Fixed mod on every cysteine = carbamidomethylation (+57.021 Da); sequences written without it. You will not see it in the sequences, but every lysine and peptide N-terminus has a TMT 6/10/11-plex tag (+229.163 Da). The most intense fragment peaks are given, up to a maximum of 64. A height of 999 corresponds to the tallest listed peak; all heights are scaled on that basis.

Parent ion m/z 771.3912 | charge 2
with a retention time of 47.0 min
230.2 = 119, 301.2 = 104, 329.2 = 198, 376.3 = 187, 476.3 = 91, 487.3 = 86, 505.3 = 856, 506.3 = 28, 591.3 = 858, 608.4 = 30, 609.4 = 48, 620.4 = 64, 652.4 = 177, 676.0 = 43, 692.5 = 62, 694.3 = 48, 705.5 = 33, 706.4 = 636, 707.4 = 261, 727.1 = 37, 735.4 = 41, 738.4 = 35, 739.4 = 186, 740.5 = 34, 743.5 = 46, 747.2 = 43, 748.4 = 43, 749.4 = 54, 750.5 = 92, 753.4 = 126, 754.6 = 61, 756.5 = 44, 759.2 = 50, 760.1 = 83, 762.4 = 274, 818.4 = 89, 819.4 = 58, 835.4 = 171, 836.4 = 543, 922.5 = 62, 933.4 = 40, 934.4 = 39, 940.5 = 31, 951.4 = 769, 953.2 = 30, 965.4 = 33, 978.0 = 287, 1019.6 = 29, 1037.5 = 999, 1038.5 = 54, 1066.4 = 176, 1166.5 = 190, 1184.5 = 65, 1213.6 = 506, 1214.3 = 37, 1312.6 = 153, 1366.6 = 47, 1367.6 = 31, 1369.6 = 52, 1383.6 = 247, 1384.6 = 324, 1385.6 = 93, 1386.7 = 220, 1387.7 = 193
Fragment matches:
| m/z | ion |
|---|---|
| 301.2 | a1 |
| 329.2 | b1 |
| 376.3 | y1 |
| 476.3 | b2 |
| 487.3 | y2-H2O |
| 505.3 | y2 |
| 506.3 | y2 iso1 |
| 591.3 | b3 |
| 620.4 | y3 |
| 706.4 | b4 |
| 707.4 | y4 |
| 762.4 | p-H2O++ |
| 818.4 | y5-H2O |
| 835.4 | b5 |
| 836.4 | y5 |
| 922.5 | b6 |
| 933.4 | y6-H2O |
| 951.4 | y6 |
| 1019.6 | b7-H2O |
| 1037.5 | b7 |
| 1038.5 | b7 iso1 |
| 1066.4 | y7 |
| 1166.5 | b8 |
| 1213.6 | y8 |
Top candidate: VFDDESDEK (prob. 99%)
Mods: only the fixed ones
Chemical formula: C61[13C]8H106N12[15N]2O25
Monoisotopic mass: 1540.7663 Da
Precursor error: +1.0 ppm
Explained intensity: 68%
Bonds covered: 8 of 8
Taxon: Homo sapiens
Neutral mass: 1540.768 Da
Residues the ladder does not order: none

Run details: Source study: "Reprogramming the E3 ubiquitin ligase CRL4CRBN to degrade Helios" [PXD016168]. Organism of origin: Homo sapiens. Conditions of this sample: run type: fraction series; strain: Jurkat; material: cells; health: T-cell acute lymphoblastic leukemia cell line; time: 4 hours; tmt channels: vehicle (DMSO) x3, ALV1 1 µM, ALV2 1 µM; fraction: 2. Digestion: trypsin. The instrument was Orbitrap Fusion Lumos, and the fragmentation method was CID. Fragment masses are of low resolution, good to about 0.5 m/z.